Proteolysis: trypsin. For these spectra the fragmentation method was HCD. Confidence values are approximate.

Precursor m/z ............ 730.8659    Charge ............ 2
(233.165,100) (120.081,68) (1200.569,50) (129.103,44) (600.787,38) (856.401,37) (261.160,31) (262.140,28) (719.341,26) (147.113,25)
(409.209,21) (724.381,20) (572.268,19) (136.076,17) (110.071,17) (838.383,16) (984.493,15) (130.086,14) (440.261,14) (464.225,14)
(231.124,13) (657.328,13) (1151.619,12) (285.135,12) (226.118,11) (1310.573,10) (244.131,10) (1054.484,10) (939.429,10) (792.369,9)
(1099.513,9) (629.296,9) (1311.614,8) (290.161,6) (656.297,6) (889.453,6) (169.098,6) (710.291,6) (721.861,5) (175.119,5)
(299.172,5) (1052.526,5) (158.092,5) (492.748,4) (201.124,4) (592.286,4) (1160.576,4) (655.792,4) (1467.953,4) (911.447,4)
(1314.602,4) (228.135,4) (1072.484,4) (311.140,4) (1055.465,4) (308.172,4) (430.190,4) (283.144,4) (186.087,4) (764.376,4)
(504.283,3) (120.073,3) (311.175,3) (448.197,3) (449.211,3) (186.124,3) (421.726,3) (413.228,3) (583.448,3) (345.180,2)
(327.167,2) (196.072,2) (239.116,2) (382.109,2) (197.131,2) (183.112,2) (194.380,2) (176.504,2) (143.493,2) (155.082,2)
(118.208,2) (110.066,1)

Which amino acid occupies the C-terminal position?
K, lysine.

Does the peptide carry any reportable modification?
Yes, it bears deamidation on N10.

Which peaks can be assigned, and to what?
y1	147.11
y2	262.14
y3	409.21
y4	572.27
y5	719.34
y6	856.40
y7	984.49
y7++	492.75
y8	1099.51
y9	1200.57
y9++	600.79
y10++	657.33
b2	261.16
b7	889.45
b8	1052.53
b10	1314.60
y1-H2O	129.10
y1-NH3	130.09
y2-H2O	244.13
b6-H2O	724.38
a2	233.17
prec-H2O++	721.86
FY-CO internal	283.14
HF internal	285.14
FY internal	311.14
TDK-H2O internal	327.17
TDK internal	345.18
KHF internal	413.23
HFY internal	448.20
imm(H)	110.07
imm(F)	120.08
imm(Y)	136.08

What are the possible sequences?
FITDKHFYFN[Deamidated]K - 0.99

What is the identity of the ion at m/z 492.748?
That's y7++ at m/z 492.748, in other words the last 7 residues (KHFYFNK), charge 2+.